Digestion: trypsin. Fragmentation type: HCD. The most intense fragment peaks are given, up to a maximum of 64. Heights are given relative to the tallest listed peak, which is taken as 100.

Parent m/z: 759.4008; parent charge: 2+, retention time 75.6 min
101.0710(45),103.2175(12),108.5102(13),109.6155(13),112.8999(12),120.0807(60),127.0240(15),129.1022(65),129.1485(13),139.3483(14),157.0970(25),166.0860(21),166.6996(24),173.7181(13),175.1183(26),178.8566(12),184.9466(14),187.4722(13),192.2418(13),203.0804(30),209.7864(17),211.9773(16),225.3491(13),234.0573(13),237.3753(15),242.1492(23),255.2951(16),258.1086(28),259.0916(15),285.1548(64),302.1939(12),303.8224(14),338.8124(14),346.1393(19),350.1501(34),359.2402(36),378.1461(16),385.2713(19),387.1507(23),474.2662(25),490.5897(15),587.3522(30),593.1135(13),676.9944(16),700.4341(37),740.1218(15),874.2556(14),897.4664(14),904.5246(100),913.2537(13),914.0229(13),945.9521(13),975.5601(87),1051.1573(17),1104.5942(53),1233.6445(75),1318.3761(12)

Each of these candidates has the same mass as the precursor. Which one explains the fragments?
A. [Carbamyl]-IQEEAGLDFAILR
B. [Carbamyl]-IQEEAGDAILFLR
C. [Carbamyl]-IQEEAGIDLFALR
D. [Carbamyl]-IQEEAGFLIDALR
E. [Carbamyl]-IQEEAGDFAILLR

Chosen: D ([Carbamyl]-IQEEAGFLIDALR). b and y ions that find a matching peak: 7 for A, 7 for B, 8 for C, 11 for D and 7 for E.

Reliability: 0.99
Fragment ions:
101.0710: imm. Q
120.0807: imm. F
129.1022: a1
157.0970: b1
175.1183: y1
258.1086: internal QE
259.0916: internal EE
285.1548: b2
359.2402: y3
387.1507: internal QEE
474.2662: y4
587.3522: y5
700.4341: y6
904.5246: y8
975.5601: y9
1104.5942: y10
1233.6445: y11